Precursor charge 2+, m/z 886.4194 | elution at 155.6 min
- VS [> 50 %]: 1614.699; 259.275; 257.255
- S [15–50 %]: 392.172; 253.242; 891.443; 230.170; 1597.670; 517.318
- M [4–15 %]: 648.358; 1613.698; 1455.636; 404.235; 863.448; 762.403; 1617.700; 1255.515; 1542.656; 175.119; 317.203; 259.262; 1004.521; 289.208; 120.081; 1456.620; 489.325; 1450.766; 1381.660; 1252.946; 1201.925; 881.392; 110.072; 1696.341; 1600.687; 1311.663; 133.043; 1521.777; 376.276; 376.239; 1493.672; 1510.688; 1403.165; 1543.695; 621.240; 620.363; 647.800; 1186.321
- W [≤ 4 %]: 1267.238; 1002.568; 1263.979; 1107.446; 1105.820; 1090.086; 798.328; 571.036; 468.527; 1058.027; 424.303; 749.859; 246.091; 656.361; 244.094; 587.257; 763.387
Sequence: [TMT6plex]-SSLMNEIFNDGC[Carbamidomethyl]R
ID confidence: 99%
PTMs: a TMT 6/10/11-plex tag on the N-terminus and carbamidomethylation on C12 | Calculated monoisotopic mass: 1770.8232 Da | Mass error: +0.6 ppm | Intensity explained: 38% | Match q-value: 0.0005 | Species: Mytilus galloprovincialis
Peak annotations:
| m/z | ion |
|---|---|
| 120.081 | immonium F |
| 133.043 | immonium C(cam) |
| 175.119 | y1 |
| 230.170 | tag ion |
| 289.208 | a1 |
| 317.203 | b1 |
| 376.239 | a2 |
| 392.172 | y3 |
| 404.235 | b2 |
| 489.325 | a3 |
| 517.318 | b3 |
| 620.363 | a4 |
| 621.240 | y5 |
| 648.358 | b4 |
| 762.403 | b5 |
| 863.448 | a6 |
| 881.392 | y7 |
| 891.443 | b6 |
| 1004.521 | b7 |
| 1107.446 | y9-NH3 |
| 1255.515 | y10 |
| 1455.636 | y12 |

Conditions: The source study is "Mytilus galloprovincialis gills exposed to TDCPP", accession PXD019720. The sample is from Mytilus galloprovincialis. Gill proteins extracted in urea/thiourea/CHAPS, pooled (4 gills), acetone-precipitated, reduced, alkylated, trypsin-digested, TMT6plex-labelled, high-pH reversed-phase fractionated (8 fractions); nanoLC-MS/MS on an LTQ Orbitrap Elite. The sample: run type: fraction series; material: gills; mixed conditions: control, solvent control (acetone) and TDCPP 10 µg/L at 7 and 28 days; extract: high pH reversed-phase peptide fraction; fraction: fraction 5. Digestion: trypsin. The mass spectrometer was LTQ Orbitrap Elite.